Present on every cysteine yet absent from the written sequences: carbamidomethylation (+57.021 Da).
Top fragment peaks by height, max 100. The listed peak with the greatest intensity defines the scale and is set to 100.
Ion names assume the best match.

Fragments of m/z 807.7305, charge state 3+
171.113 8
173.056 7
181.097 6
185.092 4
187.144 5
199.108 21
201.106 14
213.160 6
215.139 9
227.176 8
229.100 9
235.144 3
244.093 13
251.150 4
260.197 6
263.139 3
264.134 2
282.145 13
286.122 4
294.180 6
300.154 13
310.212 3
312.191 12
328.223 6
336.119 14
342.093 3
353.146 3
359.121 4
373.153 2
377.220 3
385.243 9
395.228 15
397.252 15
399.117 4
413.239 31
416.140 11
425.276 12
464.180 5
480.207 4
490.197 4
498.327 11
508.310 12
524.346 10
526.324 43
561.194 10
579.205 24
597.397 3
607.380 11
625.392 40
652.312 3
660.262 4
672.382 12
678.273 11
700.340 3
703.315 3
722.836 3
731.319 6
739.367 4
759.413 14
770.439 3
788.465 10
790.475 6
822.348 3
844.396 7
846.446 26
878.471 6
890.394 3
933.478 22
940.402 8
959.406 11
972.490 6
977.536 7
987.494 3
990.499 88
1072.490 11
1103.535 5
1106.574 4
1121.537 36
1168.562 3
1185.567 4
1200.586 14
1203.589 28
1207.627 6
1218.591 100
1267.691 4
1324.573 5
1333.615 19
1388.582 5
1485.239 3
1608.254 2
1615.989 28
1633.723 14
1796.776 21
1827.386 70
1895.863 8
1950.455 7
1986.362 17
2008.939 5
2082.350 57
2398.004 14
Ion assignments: a2 at 171.113; int GD at 173.056; b2-H2O at 181.097; int TL-CO at 187.144; b2 at 199.108; int PM-CO at 201.106; int IV at 213.160; int TL at 215.139; int LI at 227.176; int PM at 229.100; int VY-CO at 235.144; int DQ at 244.093; int HL at 251.150; y2 at 260.197; int VY at 263.139; b3-H2O at 282.145; int PMG at 286.122; int PTL-H2O at 294.180; b3 at 300.154; int TLI-H2O at 310.212; int PTL at 312.191; int TLI at 328.223; int YGD at 336.119; int DQD at 359.121; int PMGS at 373.153; a4 at 385.243; b4-H2O at 395.228; y3 at 397.252; b4 at 413.239; int GDQD at 416.140; int PTLI at 425.276; int YGDQ at 464.180; a5 at 498.327; b5-H2O at 508.310; int PTLIV at 524.346; b5 at 526.324; a6 at 597.397; b6-H2O at 607.380; b6 at 625.392; y5 at 672.382; y13-NH3++ at 722.836; y6 at 759.413; b7-H2O at 770.439; y7 at 846.446; y16-NH3++ at 890.394; y8 at 933.478; y9-H2O at 972.490; y9 at 990.499; b20-H2O++ at 1072.490; y10-H2O at 1103.535; y10 at 1121.537; b11-H2O at 1185.567; y11-H2O at 1200.586; b11 at 1203.589; y11 at 1218.591; y12 at 1333.615; y15 at 1633.723; y16 at 1796.776; y17 at 1895.863; y18 at 2008.939
Candidate peptides:
#1 TPTLIVYGDQDPMGSSSFQHLK	99%
Modifications: none; Elemental formula: C107H165N27O35S; Calculated mass: 2420.1682 Da; Explained intensity: 69%; Cleavages seen: 16 of 21; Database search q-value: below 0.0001; Measured neutral mass: 2420.170 Da; Stretches of unproven order: T1-P2, G8-Q10, F18-Q19, L21-K22

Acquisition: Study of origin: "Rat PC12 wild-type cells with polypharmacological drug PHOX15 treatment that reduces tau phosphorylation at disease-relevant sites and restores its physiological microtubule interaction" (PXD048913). The sample was prepared from Rattus norvegicus. The digestion used trypsin. Acquisition instrument: Q Exactive.